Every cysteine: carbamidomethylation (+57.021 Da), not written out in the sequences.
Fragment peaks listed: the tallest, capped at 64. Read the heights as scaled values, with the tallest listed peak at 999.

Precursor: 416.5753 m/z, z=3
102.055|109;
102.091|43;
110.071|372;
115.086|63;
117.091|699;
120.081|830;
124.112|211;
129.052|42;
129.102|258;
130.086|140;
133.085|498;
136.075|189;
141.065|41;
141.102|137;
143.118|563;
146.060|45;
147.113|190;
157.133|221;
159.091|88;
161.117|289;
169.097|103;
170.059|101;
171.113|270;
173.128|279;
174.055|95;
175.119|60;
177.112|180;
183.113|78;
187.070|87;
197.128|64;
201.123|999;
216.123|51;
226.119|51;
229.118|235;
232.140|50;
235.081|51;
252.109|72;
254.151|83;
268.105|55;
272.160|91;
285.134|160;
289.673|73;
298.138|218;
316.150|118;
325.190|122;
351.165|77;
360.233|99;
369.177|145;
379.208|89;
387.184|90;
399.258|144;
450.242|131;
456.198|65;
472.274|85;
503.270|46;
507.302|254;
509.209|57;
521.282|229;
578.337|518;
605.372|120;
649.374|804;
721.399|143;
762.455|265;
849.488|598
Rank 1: VADISLAAFGRK (secure, 99%)
Modifications: none
Calculated mass: 1246.7034 Da
Intensity explained: 44%
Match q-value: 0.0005
Protein: Adenosylhomocysteinase (DASC09_007320, A0AAV5QFK5)
Residues: 8-19
Peak labels:
| m/z | ion |
|---|---|
| 120.081 | F immonium |
| 129.102 | y1-H2O |
| 130.086 | y1-NH3 |
| 143.118 | a2 |
| 147.113 | y1 |
| 171.113 | b2 |
| 254.151 | y4^2+ |
| 272.160 | internal SLA |
| 289.673 | y5^2+ |
| 298.138 | internal DIS-H2O |
| 316.150 | internal DIS |
| 325.190 | y6^2+ |
| 360.233 | y3 |
| 387.184 | internal ADIS |
| 507.302 | y4 |
| 578.337 | y5 |
| 649.374 | y6 |
| 762.455 | y7 |
| 849.488 | y8 |

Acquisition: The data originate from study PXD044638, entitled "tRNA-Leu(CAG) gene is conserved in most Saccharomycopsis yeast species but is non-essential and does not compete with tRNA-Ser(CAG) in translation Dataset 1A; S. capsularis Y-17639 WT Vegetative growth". The biological source of the sample is Saccharomycopsis capsularis. The study tests whether the conserved tRNA-Leu(CAG) gene in Saccharomycopsis yeasts leads to leucine translation of CUG codons, which are normally read as serine. This dataset holds proteomics of wild-type S. capsularis grown vegetatively on YPD agar, measured as whole cell lysates or pseudo-fractions. Sample details: strain: NRRL Y-17639; genotype: wild type; material: cells; medium: YPD agar; time: vegetative growth, 3 days. Cleaved with trypsin. The data come from Q Exactive. Fragment m/z values are singly charged equivalents where a charge could be assigned, and as recorded otherwise.